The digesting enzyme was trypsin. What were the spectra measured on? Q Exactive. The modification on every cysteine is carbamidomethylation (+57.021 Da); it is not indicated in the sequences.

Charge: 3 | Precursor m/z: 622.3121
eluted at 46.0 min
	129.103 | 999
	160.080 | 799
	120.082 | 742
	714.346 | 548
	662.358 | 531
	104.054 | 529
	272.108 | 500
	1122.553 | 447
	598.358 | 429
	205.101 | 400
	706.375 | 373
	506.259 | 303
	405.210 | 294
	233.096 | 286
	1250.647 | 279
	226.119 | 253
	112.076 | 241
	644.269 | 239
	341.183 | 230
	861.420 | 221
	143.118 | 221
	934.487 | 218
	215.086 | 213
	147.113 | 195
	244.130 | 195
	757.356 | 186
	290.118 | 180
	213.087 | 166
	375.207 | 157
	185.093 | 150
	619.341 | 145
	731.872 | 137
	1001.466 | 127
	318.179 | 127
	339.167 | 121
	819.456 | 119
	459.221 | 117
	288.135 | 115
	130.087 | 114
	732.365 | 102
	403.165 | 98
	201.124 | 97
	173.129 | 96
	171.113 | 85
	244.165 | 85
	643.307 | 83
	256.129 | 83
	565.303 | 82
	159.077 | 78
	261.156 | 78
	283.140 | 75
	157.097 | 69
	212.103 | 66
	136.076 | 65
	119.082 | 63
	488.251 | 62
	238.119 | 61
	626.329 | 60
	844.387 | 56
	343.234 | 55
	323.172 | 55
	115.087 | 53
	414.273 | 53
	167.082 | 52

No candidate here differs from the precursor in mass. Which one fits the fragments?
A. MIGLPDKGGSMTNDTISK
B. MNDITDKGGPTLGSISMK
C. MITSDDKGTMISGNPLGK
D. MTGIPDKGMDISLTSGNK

The peptide is MTGIPDKGMDISLTSGNK (D). The matched b and y ions number 1 for A, 2 for B, 2 for C and 14 for D.

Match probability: 99%
Explained peaks: {"imm(M)": 104.054, "y1-H2O+": 129.103, "y1-NH3+": 130.087, "y1+": 147.113, "a2+": 205.101, "b2-H2O+": 215.086, "b2+": 233.096, "y2-NH3+": 244.130, "y2+": 261.156, "b3-H2O+": 272.108, "b3+": 290.118, "y3+": 318.179, "int(PDK)": 341.183, "y4+": 405.210, "y5-H2O+": 488.251, "y5+": 506.259, "y6+": 619.341, "int(PDKGMD)": 644.269, "y7+": 706.375, "y14++": 731.872, "y8+": 819.456, "y9+": 934.487, "y11+": 1122.553, "y12+": 1250.647}